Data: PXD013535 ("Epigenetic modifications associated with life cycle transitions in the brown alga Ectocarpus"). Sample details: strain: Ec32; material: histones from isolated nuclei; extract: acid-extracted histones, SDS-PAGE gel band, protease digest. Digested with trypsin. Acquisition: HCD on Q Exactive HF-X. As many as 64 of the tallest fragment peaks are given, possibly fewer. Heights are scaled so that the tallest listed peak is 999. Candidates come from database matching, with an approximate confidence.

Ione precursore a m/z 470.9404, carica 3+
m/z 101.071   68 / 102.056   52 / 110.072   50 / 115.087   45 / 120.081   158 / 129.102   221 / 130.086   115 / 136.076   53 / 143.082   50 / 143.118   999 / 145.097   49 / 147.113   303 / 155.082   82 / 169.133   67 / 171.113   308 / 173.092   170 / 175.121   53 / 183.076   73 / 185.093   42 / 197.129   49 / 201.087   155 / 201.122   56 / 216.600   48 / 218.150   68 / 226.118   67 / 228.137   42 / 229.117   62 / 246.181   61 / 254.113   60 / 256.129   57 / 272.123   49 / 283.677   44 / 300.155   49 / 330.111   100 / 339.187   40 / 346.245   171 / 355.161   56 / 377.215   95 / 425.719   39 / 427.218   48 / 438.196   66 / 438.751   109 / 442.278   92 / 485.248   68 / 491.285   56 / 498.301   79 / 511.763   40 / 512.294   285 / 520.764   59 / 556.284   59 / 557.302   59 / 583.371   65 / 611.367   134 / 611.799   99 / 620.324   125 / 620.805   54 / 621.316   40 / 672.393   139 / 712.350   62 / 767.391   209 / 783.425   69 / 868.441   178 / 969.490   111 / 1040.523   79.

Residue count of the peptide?
Peptide length = 13 residues.

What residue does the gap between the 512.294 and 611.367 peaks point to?
For a gap of 99.073, the match is valine (V), with residue mass 99.068.

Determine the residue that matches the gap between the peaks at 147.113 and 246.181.
Taking the difference yields 99.068, in agreement with valine (V), residue mass 99.068.

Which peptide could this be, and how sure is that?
{"RLANGVQPTEVVK": "very strong, 99%"}

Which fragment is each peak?
101.071 immonium Q, 102.056 immonium E, 129.102 y1-H2O, 130.086 y1-NH3, 147.113 y1, 228.137 b4^2, 246.181 y2, 512.294 b5, 583.371 a6, 611.367 b6, 672.393 y6, 783.425 y7-NH3

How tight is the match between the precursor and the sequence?
The m/z calculates to 470.9403, so the error is +0.2 ppm.